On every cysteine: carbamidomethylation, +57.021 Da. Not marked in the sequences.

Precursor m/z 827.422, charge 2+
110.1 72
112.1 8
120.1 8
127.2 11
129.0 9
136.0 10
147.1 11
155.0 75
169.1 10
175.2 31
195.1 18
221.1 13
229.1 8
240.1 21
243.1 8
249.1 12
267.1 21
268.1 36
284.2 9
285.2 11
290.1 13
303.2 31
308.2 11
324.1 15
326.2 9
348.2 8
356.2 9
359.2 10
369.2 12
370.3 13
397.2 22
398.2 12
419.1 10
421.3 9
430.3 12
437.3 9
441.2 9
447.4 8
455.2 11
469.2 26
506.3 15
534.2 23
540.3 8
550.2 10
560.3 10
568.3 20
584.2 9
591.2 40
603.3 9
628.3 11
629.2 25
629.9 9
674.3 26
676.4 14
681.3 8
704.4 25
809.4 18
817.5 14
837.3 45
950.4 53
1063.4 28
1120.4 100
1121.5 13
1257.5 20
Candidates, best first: {"[+26.0157]-AGIEHGLLYNQEQR": "85%"}
Modifications: an acetaldehyde adduct on the N-terminus | Theoretical neutral mass: 1652.8271 Da | Explained intensity: 64% | Bonds covered: 11 of 13 | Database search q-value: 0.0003
Explained peaks:
110.1 72 immonium H
112.1 8 ?
120.1 8 ?
127.2 11 a2
129.0 9 ?
136.0 10 immonium Y
147.1 11 ?
155.0 75 b2
169.1 10 ?
175.2 31 y1
195.1 18 ?
221.1 13 ?
229.1 8 ?
240.1 21 a3
243.1 8 ?
249.1 12 ?
267.1 21 ?
268.1 36 b3
284.2 9 ?
285.2 11 y2-H2O
290.1 13 ?
303.2 31 y2
308.2 11 ?
324.1 15 ?
326.2 9 ?
348.2 8 ?
356.2 9 ?
359.2 10 ?
369.2 12 a4
370.3 13 ?
397.2 22 b4
398.2 12 ?
419.1 10 ?
421.3 9 ?
430.3 12 ?
437.3 9 ?
441.2 9 ?
447.4 8 ?
455.2 11 ?
469.2 26 ?
506.3 15 a5
534.2 23 b5
540.3 8 ?
550.2 10 ?
560.3 10 y4
568.3 20 ?
584.2 9 ?
591.2 40 b6
603.3 9 ?
628.3 11 ?
629.2 25 y10 2+
629.9 9 ?
674.3 26 y5
676.4 14 b12 2+ or a7
681.3 8 ?
704.4 25 b7
809.4 18 ?
817.5 14 b8
837.3 45 y6
950.4 53 y7
1063.4 28 y8
1120.4 100 y9
1121.5 13 y9 13C
1257.5 20 y10

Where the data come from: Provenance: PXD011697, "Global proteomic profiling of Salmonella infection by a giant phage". The sample is from Salmonella phage SPN3US. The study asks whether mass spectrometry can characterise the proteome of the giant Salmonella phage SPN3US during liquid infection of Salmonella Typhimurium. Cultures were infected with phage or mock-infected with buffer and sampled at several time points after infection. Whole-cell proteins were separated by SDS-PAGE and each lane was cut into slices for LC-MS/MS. Proteins were digested with trypsin. These spectra were measured on Orbitrap Fusion Lumos. Fragment masses are of low resolution, good to about 0.5 m/z.